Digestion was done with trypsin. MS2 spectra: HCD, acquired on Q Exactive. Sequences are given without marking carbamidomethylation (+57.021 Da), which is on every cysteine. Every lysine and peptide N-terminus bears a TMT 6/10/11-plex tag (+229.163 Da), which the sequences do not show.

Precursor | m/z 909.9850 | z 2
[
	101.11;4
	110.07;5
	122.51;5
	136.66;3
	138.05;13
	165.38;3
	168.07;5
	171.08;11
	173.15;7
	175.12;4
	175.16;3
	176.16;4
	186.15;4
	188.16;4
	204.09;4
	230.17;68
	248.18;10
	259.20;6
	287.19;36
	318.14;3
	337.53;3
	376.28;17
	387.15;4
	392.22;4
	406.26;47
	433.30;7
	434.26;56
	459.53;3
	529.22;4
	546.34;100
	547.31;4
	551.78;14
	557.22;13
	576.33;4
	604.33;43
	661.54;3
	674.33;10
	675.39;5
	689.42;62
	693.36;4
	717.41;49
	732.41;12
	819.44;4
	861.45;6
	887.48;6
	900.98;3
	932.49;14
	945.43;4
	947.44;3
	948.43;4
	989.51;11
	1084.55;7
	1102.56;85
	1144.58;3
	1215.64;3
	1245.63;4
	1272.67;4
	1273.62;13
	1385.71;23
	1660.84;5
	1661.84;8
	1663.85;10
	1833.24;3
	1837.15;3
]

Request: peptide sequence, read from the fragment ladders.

The precursor sits at m/z 909.9850 with charge 2+, so the neutral mass is 1817.955 Da.

y ladder (C-terminus first), start = water + proton (19.018):
y1 376.28: +357.26 = K(+229.16)
y2 433.30: +57.02 = G
y3 546.34: +113.04 = P(+15.99)
y4 675.39: +129.05 = E
y5 732.41: +57.02 = G
y6 819.44: +87.03 = S
y7 932.49: +113.05 = P(+15.99)
y8 989.51: +57.02 = G
y9 1102.56: +113.05 = P(+15.99)
y10 1215.64: +113.08 = L/I
y11 1272.67: +57.03 = G
y12 1385.71: +113.04 = P(+15.99)
Last y ion to MH+: 433.25 = a gap, perhaps F + G, after taking off the terminal +229.16

Here is the b series, read from the N-terminus and starting from a proton (1.007):
b1 287.19: +286.18 = G with the terminal +229.16
b2 434.26: +147.07 = F
b3 547.31: +113.05 = P(+15.99)
b4 604.33: +57.02 = G
b5 717.41: +113.08 = L/I
b(n) 887.48: +170.07 = an open gap
b(n) 1144.58: +257.10 = a gap, perhaps A + W, or C(+57.02) + P, or E + Q
b(n) 1273.62: +129.04 = E
From the last b ion up to MH+ less water: 527.33 = an open gap

The peptide comes out as GFP(+15.99)GLP(+15.99)GP(+15.99)SGEP(+15.99)GK, calculated mass 1817.957 Da. These steps cannot tell L from I.

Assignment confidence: very likely, 90%
Assignments: 546.34 -> y3; 1102.56 -> y9; 230.17 -> tag ion; 689.42 -> a5; 434.26 -> b2; 717.41 -> b5; 406.26 -> a2; 604.33 -> b4; 287.19 -> b1; 1385.71 -> y12; 376.28 -> y1; 932.49 -> y7; 551.78 -> y9++; 557.22 -> int P(+15.99)GP(+15.99)SGE; 1273.62 -> b11; 732.41 -> y5; 171.08 -> int P(+15.99)G; 989.51 -> y8; 433.30 -> y2; 1084.55 -> y9-H2O; 259.20 -> a1; 887.48 -> b7; 675.39 -> y4; 547.31 -> b3; 1245.63 -> a11; 576.33 -> a4; 819.44 -> y6; 1272.67 -> y11; 693.36 -> y12++; 387.15 -> int P(+15.99)SGE; 318.14 -> int FP(+15.99)G; 1215.64 -> y10; 900.98 -> prec-H2O++; 1144.58 -> b10